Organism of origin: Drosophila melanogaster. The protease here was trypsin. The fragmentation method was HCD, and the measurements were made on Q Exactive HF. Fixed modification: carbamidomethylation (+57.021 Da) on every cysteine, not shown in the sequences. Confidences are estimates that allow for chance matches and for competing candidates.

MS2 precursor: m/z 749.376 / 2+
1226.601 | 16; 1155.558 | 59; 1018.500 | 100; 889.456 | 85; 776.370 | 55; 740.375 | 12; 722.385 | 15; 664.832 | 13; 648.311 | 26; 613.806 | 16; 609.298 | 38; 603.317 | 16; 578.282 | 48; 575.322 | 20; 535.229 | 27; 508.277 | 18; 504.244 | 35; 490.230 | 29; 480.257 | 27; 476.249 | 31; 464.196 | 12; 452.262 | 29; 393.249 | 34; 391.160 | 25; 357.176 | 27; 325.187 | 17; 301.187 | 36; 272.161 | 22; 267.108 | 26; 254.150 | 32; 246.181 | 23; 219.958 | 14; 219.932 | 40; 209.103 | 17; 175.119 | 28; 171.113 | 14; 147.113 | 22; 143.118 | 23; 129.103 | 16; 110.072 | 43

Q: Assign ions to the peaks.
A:
H immonium	110.072
a2+	143.118
b2+	171.113
y1+	175.119
int AH	209.103
b3-H2O+	254.150
int HE	267.108
b3+	272.161
b4-H2O+	325.187
a5+	452.262
y3+	464.196
b5+	480.257
y4+	535.229
y9++	578.282
b6+	609.298
y10++	613.806
y5+	648.311
b7+	722.385
parent-H2O++	740.375
y6+	776.370
y7+	889.456
y8+	1018.500
y9+	1155.558
y10+	1226.601

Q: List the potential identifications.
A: GLTAHEIQLACER
Estimated probability: 0.99

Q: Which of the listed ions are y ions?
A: y1, y3, y4, y5, y6, y7, y8, y9 and y10.